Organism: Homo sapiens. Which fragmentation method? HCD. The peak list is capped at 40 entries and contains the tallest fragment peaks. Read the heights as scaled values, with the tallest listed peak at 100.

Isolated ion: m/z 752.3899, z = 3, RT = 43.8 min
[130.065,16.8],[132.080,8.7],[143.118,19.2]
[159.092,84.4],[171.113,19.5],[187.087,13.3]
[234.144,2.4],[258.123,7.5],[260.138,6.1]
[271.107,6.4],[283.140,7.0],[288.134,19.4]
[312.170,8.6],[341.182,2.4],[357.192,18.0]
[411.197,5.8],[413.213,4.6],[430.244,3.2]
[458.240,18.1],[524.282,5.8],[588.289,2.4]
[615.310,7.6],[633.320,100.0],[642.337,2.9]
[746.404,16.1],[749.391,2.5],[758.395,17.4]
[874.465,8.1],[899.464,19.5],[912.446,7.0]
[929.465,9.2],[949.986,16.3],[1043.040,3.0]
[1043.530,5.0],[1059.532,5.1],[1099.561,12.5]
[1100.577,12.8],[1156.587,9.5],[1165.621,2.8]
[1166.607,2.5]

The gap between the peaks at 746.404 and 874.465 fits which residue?
A gap of 128.061 fits glutamine (Q), residue mass 128.059.

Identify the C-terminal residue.
Lysine (K).

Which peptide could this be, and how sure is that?
VAWTGSRPPFPGQQIPSQSSK, probability 0.99

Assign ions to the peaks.
a2 at 143.118, immonium W at 159.092, b2 at 171.113, y2 at 234.144, int(AW) at 258.123, int(WT-CO) at 260.138, int(PGQ) at 283.140, int(WT) at 288.134, b3 at 357.192, int(PGQQ) at 411.197, a4 at 430.244, b4 at 458.240, int(PGQQI) at 524.282, y6-H2O at 615.310, y6 at 633.320, y7 at 746.404, y14^2 at 749.391, b7 at 758.395, y8 at 874.465, y17^2 at 899.464, y18^2 at 949.986, y19^2 at 1043.040, y10 at 1059.532, b10 at 1099.561, y11 at 1156.587

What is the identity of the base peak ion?
m/z 633.320 is y6: the last 6 residues (PSQSSK), charge 1+.